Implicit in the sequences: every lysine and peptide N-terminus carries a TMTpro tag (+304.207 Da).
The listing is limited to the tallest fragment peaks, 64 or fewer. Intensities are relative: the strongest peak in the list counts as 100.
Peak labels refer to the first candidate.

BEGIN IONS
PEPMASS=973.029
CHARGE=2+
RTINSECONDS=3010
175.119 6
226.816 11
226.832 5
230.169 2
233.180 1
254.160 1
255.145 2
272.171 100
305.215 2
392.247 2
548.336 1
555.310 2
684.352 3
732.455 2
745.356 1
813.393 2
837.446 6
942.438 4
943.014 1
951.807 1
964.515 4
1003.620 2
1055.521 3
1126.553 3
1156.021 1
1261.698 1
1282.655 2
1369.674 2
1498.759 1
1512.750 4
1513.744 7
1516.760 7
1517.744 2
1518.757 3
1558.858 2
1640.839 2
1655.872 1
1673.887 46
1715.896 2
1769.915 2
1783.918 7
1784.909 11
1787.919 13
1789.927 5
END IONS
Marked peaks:
272.171  y2
1673.887  b9
175.119  y1
837.446  b9++
964.515  parent-NH3++
942.438  b5
684.352  b3
1126.553  b7
1055.521  b6
813.393  b4
732.455  internal-LAKD
305.215  intact tag
392.247  b1
555.310  b2
1003.620  y6
255.145  y2-NH3
1558.858  b8
1261.698  y8
254.160  y2-H2O
1655.872  b9-H2O
548.336  internal-KD
Peptide candidates:
- SYEEELAKDPR (high)
PTMs: only the fixed ones; Molecular formula: C73[13C]14H139N17[15N]4O28; Share of listed intensity explained: 68%; Taxon: Escherichia coli; Neutral mass: 1944.043 Da

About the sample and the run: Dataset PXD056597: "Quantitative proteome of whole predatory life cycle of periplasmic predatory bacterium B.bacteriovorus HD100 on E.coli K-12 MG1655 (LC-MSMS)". Species sampled: Bdellovibrio bacteriovorus HD100. The sample: strain: HD100 and K-12 MG1655; material: cell pellet; genotype: wild type; medium: Ca/HEPES buffer. Proteins were subjected to digestion with trypsin. Tandem mass spectra were obtained on Orbitrap Fusion Lumos.